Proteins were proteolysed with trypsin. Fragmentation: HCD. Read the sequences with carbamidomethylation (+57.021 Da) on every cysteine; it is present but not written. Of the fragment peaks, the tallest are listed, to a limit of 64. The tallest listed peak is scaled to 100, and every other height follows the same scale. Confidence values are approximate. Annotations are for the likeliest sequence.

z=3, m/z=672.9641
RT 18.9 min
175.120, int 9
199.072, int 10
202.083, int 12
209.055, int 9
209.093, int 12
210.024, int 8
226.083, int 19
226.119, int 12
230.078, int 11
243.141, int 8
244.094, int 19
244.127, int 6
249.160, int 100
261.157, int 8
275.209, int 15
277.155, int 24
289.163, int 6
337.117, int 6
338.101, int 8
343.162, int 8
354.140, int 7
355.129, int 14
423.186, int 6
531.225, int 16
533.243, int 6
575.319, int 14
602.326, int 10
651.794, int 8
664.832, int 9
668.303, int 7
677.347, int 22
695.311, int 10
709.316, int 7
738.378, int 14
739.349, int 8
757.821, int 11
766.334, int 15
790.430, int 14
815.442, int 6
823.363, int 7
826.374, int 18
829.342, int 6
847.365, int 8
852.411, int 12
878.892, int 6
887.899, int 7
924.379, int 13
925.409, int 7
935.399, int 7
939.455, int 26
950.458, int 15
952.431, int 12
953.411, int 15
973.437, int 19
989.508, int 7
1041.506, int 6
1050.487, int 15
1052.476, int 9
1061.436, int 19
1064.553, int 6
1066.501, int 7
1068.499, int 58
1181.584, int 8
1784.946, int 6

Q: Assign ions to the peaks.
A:
175.120: y1
226.083: b2-H2O
244.094: b2
289.163: y2
355.129: b3-H2O
531.225: y8^2+
651.794: y10^2+
695.311: y5
709.316: y11^2+
757.821: y12-NH3^2+
766.334: y12^2+
878.892: y14-NH3^2+
924.379: y7
935.399: y15-H2O^2+
1061.436: y8

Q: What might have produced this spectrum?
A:
1. ENEINDIQHNDYENNR, 99%
Probably co-isolated: INDKCESINENVNNINK (3+), giving y2 261.157, b3 343.162, y5 602.326, y7 815.442, b7 847.365